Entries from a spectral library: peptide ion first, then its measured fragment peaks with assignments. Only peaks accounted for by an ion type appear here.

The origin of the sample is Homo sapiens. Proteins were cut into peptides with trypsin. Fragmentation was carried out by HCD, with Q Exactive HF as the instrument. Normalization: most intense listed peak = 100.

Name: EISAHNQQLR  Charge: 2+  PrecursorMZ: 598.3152
• 84.045 (13) "immonium E-H2O"
• 86.097 (37) "immonium L/I"
• 101.071 (11) "immonium Q"
• 102.055 (12) "a1"
• 110.072 (65) "immonium H"
• 175.119 (46) "y1"
• 209.104 (21) "internal-AH"
• 215.139 (94) "a2"
• 243.134 (14) "b2"
• 288.205 (11) "y2"
• 312.155 (22) "b3-H2O"
• 398.216 (85) "y6++"
• 416.262 (11) "y3"
• 433.734 (21) "y7++"
• 477.250 (73) "y8++"
• 520.252 (10) "b5-H2O"
• 533.795 (14) "y9++"
• 544.321 (23) "y4"
• 589.309 (100) "precursor-H2O++"
• 658.364 (95) "y5"
• 795.423 (67) "y6"
• 866.458 (26) "y7"
• 953.492 (87) "y8"
Posterior probability: 99%